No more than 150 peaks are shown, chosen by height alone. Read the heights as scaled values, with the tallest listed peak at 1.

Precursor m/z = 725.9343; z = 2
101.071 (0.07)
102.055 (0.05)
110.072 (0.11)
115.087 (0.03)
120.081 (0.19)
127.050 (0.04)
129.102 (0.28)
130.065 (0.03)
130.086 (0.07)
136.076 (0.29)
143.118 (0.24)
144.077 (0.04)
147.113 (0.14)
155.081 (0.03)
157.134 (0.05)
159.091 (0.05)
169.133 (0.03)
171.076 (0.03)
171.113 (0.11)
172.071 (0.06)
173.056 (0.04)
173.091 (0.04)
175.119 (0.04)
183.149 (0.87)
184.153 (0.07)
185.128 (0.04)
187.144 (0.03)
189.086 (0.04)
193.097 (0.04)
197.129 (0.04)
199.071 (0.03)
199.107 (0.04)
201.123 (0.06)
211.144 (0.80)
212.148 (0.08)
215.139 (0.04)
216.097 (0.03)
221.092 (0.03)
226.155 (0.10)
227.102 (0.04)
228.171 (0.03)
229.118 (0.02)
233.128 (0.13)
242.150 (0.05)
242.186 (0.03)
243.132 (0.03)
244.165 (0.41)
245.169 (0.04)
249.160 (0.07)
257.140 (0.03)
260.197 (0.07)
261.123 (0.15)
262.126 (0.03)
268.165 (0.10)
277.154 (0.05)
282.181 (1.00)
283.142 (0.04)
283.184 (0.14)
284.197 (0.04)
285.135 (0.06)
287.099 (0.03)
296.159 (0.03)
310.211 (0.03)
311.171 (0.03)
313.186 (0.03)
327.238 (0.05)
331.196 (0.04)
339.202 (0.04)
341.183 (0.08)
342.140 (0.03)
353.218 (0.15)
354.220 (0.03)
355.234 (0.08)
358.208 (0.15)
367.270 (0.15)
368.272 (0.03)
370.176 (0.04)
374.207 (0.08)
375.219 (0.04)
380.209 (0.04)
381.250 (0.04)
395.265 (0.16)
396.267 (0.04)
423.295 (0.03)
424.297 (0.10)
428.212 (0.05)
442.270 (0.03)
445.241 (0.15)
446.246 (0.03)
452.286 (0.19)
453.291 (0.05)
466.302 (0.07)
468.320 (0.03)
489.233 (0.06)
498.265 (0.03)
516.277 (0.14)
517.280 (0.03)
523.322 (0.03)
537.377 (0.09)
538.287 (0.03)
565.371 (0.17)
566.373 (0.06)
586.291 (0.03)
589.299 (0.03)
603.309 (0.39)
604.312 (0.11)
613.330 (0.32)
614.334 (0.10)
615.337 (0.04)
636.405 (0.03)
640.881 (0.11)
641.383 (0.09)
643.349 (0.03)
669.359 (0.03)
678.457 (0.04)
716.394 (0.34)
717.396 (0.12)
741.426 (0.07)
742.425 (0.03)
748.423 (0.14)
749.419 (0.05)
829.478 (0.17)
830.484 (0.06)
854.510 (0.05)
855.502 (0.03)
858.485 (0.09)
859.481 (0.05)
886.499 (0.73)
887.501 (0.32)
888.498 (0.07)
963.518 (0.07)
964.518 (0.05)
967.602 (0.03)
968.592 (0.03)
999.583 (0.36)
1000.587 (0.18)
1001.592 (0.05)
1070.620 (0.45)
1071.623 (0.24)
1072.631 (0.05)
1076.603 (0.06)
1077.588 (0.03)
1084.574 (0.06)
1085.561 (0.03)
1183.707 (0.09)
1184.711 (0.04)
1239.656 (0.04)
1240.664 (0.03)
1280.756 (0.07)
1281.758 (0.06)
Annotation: 147.113 y1, 244.165 y2, 358.208 y3, 445.241 y4, 516.277 y5, 603.309 y6, 716.394 y7, 829.478 y8, 886.499 y9, 999.583 y10, 1070.620 y11, 1183.707 y12, 1280.756 y13, 640.881 y13++, 171.113 b2, 268.165 b3, 381.250 b4, 452.286 b5, 565.371 b6, 129.102 y1-H2O, 130.086 y1-NH3, 226.155 y2-H2O, 341.183 y3-NH3, 428.212 y4-NH3, 498.265 y5-H2O, 143.118 a2, 537.377 a6, 242.150 internal ALG, 282.181 internal PLA, 284.197 internal LGL, 310.211 internal VPL, 355.234 internal LALG, 395.265 internal PLAL, 245.169 y2 isotope, 283.184 internal PLA isotope, 396.267 internal PLAL isotope, 446.246 y4 isotope, 453.291 b5 isotope, 517.280 y5 isotope, 566.373 b6 isotope, 604.312 y6 isotope, 641.383 y13++ isotope, 717.396 y7 isotope, 830.484 y8 isotope, 887.501 y9 isotope, 888.498 y9 2nd isotope, 1000.587 y10 isotope, 1001.592 y10 2nd isotope, 1071.623 y11 isotope, 1072.631 y11 2nd isotope, 1184.711 y12 isotope, 1281.758 y13 isotope
What it could be: {"AVPLALGLISASNPK": "99%"}
Modified residues: none; Molecular formula: C66H115N17O19; Mass error: -1.0 ppm; Backbone bonds with an ion: 13 of 14; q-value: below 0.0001; Precursor neutral mass: 1449.854 Da; Order taken from the database: A1-V2

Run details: In terms of species, the sample is from Drosophila melanogaster. Enzymatic digestion was performed using trypsin. Fragmentation was carried out by HCD, with Q Exactive as the instrument.